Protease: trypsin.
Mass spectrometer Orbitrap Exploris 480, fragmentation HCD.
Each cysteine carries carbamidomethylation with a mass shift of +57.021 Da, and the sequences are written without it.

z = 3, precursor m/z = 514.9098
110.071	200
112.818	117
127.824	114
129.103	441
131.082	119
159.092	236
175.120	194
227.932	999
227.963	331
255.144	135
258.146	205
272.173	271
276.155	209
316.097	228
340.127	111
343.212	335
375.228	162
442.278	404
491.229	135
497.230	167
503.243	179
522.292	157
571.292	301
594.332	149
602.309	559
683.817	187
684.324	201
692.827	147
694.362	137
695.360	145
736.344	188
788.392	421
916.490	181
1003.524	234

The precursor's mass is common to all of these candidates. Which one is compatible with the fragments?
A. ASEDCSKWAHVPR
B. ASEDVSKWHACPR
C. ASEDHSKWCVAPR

C
Matched b and y ions per candidate: 4 for A, 5 for B and 10 for C.

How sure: near certain, 99%
Fragment matches: H immonium at 110.071, a2 at 131.082, W immonium at 159.092, y1 at 175.120, y2-NH3 at 255.144, y2 at 272.173, int. DHS at 340.127, y3 at 343.212, y4 at 442.278, y12 3+ at 491.229, y5 at 602.309, y11-H2O 2+ at 683.817, y11-NH3 2+ at 684.324, y11 2+ at 692.827, y12 2+ at 736.344, y6 at 788.392, y7 at 916.490, y8 at 1003.524